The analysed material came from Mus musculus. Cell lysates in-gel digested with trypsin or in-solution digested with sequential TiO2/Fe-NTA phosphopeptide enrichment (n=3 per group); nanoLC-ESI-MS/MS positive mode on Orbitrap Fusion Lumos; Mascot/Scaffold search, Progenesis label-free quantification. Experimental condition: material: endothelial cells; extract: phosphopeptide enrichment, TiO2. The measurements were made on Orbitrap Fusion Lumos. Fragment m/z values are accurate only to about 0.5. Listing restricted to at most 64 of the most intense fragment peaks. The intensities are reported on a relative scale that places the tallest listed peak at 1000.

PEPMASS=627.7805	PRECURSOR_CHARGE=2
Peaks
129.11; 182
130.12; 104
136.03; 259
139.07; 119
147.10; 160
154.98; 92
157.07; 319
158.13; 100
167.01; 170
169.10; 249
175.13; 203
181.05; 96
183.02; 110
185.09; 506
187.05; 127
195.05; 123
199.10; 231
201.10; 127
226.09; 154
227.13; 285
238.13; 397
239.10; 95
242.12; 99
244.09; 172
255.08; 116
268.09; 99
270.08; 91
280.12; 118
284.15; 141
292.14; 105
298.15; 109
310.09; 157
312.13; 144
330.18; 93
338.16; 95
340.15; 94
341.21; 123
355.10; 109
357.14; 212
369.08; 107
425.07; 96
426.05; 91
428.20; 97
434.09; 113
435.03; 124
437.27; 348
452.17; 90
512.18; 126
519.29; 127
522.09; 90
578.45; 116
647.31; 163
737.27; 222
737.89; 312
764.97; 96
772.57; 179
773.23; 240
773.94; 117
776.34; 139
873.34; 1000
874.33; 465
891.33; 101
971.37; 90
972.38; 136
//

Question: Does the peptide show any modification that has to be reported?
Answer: Yes, it bears phosphorylation on S9.

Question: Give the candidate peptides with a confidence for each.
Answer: SPVPEQFQS(+79.97)R
Reliability: 99%

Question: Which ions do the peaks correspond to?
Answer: {"y1": 175.13, "y6": 874.33, "y7": 971.37, "b2": 185.09, "b3": 284.15, "y2-H3PO4": 244.09, "y3-H2O": 452.17, "y4-H3PO4": 519.29, "y5-H3PO4": 647.31, "y6-H3PO4": 776.34, "y7-H3PO4": 873.34, "y7-H3PO4(2+)": 437.27, "y8-H3PO4": 972.38, "b2-H2O": 167.01, "a2": 157.07}

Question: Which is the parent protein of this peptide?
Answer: SH3 domain-binding protein 4 (Sh3bp4, Q921I6), residues 270 to 279.

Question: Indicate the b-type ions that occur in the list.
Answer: b2 and b3.

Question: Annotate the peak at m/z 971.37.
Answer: m/z 971.37 represents y7, namely the last 7 residues (PEQFQSR), charge 1+.